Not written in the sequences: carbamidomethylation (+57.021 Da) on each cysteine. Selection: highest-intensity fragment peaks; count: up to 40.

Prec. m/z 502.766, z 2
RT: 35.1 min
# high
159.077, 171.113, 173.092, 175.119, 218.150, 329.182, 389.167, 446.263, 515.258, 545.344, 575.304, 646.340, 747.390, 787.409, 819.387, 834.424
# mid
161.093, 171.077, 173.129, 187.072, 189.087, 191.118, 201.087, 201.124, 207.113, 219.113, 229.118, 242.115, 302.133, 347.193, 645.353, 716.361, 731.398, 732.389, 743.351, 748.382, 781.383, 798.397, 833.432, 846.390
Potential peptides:
#1 GLSTAEVEAK | 99%
Mods: none; Theoretical neutral mass: 1003.5186 Da; Matched intensity: 62%; Cleavages seen: 7 of 9; Order not shown by the fragments: G1-L2, A9-K10
Marked peaks: 161.093 ST-CO internal, 171.077 ST-H2O internal, 171.113 b2, 173.092 TA internal, 189.087 ST internal, 201.087 AE internal, 201.124 y2-NH3, 218.150 y2, 229.118 EV internal, 302.133 TAE internal, 329.182 y3-H2O, 347.193 y3, 389.167 STAE internal, 446.263 y4, 575.304 y5, 646.340 y6, 747.390 y7, 834.424 y8

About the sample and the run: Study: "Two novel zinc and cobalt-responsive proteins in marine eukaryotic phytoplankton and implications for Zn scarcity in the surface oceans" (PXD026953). The study asks how marine diatoms respond at the proteome level to scarce zinc and cobalt, and identifies two Zn/Co responsive proteins (ZCRP-A and ZCRP-B). In this dataset, Thalassiosira pseudonana cultures grown with added zinc (no cobalt) or with a range of added cobalt (no zinc) were analysed by label-free global proteomics. Experimental condition: organism: Thalassiosira pseudonana; strain: CCMP1335; material: whole cells; treatment: cobalt added (no zinc); time: log phase; medium: EDTA-buffered trace metal seawater medium. Proteolysis was carried out with trypsin. Instrument used: Q Exactive.